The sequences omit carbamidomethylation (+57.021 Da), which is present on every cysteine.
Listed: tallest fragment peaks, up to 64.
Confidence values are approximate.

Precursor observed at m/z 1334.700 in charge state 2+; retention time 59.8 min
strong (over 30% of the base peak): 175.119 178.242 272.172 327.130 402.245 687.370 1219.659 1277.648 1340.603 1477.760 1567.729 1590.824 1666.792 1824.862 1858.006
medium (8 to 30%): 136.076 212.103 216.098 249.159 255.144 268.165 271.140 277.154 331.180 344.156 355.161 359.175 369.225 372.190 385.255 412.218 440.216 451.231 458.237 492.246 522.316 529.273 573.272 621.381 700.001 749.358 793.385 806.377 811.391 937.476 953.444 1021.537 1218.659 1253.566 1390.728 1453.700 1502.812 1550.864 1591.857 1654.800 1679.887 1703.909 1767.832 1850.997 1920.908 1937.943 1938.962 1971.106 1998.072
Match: GVNTPNDLPGLLSLGAQYEVLDNLR
Certainty: 0.99
Calculated monoisotopic mass: 2667.3868 Da
Share of listed intensity explained: 40%
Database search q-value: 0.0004
Specificity: one end was not made by the enzyme
What each peak is:
136.076	imm. Y
175.119	y1
268.165	int LPG
271.140	b3
327.130	int PND
355.161	b4-NH3
372.190	b4
402.245	y3
412.218	int VNTP
440.216	int PNDL
451.231	b5-H2O
793.385	b8-H2O
811.391	b8
1021.537	y8
1277.648	y11
1390.728	y12
1477.760	y13
1590.824	y14
1703.909	y15
1858.006	y17
1971.106	y18

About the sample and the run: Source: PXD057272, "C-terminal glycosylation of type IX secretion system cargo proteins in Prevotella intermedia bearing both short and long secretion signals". The sample is from Prevotella intermedia ATCC 25611 = DSM 20706. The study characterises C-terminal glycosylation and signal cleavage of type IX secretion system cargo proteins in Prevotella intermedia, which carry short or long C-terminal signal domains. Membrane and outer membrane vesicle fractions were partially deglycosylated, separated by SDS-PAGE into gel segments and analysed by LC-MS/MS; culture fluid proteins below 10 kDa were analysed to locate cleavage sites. Sample details: strain: ATCC 25611; medium: brain-heart infusion and tryptic soy broth with hemin, vitamin K and cysteine; time: 24 h growth. The digestion used trypsin. Instrument: Orbitrap Fusion Lumos.